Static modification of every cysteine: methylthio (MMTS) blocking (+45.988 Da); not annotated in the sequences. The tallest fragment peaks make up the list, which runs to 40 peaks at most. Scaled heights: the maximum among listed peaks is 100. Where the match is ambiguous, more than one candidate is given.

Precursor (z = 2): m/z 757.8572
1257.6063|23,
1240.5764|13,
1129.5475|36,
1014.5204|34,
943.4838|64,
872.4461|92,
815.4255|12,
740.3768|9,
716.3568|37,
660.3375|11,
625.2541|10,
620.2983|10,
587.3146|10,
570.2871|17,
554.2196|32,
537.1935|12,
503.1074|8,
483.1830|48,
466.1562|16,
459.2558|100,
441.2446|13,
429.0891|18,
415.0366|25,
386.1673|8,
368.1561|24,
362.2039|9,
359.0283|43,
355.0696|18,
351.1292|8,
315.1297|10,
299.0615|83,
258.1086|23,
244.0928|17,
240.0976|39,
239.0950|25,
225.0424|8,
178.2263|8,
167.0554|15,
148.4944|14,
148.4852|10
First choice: EQQDAAGVEQPSQK
Estimated confidence: firm, 99%
Formula: C61H99N19O26
Intensity explained: 67%
Species: Mus musculus
Order taken from the database: E1-Q2, S12-K14
Peak labels: 459.26 y(4) | 872.45 y(8) | 943.48 y(9) | 483.18 b(4)-H2O | 240.10 b(2)-H2O | 716.36 y(6) | 1129.55 y(11) | 1014.52 y(10) | 554.22 b(5)-H2O | 368.16 b(3)-H2O | 1257.61 y(12) | 258.11 b(2) | 570.29 y(5)-NH3 | 244.09 internal QD | 1240.58 y(12)-NH3 | 441.24 y(4)-H2O | 815.43 y(7) | 587.31 y(5) | 620.30 y(12)-H2O^2 | 315.13 internal QDA | 625.25 b(6)-H2O | 362.20 y(3) | 386.17 b(3)

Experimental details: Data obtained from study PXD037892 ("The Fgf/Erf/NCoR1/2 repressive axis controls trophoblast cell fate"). Source organism: Mus musculus. The study asks how Fgf/Erk signalling inhibition in mouse trophoblast stem cells turns the repressor Erf into a partner of the NCoR1/2 co-repressor complex to drive differentiation. Flag-tagged Erf or Tbl1x was pulled down from nuclear extracts of PD0325901-treated cells and interactors were identified by mass spectrometry. These two runs are Tbl1x-3xFlag pull-downs after PD treatment. Sample details: strain: TSGFP trophoblast stem cell line; material: trophoblast stem cells; genotype: Tbl1x-3xFlag overexpression; treatment: PD0325901; dose: 3 µM; extract: anti-FLAG co-immunoprecipitation of nuclear extract, on-bead digest; method: Orbitrap Fusion Lumos. Proteolysis was carried out with trypsin. Fragmented using HCD.